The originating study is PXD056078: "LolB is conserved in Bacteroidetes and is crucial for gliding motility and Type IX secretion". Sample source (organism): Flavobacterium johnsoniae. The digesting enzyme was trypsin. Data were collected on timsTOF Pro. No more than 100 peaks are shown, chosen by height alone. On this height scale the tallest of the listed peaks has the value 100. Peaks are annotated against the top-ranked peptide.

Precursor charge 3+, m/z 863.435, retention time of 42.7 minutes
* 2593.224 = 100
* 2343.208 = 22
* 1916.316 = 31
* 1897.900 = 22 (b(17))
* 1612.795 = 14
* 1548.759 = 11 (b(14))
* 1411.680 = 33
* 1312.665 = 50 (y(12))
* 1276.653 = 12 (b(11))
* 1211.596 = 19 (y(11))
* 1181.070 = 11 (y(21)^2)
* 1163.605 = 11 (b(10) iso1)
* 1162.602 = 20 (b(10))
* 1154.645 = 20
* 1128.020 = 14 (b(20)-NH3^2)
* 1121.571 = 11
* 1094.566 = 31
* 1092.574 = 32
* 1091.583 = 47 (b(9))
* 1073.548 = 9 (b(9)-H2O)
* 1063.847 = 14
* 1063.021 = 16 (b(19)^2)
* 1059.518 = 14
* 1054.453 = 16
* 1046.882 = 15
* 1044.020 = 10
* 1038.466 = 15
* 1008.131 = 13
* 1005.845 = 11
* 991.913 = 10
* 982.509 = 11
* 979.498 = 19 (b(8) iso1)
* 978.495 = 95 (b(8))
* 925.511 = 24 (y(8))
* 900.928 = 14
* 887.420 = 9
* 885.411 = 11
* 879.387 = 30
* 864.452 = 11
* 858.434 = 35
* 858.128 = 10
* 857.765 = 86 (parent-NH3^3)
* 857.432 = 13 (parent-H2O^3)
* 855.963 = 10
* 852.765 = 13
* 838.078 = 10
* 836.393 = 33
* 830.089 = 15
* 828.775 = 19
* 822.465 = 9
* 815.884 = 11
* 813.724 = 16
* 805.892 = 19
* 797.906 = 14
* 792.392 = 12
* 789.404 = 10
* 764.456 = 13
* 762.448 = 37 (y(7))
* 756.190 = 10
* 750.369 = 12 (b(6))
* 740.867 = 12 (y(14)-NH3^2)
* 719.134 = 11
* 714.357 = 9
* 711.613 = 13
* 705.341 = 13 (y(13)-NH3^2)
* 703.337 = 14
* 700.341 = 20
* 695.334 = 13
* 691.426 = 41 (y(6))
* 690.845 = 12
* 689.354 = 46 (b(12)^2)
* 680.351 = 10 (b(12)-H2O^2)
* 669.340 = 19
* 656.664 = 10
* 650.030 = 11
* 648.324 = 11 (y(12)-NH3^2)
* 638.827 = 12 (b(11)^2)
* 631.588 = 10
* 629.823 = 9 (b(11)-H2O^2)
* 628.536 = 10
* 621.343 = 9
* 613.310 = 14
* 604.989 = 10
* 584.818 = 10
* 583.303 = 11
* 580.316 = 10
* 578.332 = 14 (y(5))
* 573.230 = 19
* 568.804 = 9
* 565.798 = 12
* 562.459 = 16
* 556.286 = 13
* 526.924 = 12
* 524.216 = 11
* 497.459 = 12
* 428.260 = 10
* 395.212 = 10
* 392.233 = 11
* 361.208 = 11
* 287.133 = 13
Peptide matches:
1. KVYTEEEVLANTGNDYALNFVAK (99%)
Elemental formula: C116H178N28O39
Intensity explained: 38%
Species: Flavobacterium johnsoniae
Neutral mass: 2587.283 Da
Residues whose order the peaks leave open: K1-V2, Y3-E6, E7-V8, G13-N14, F20-K23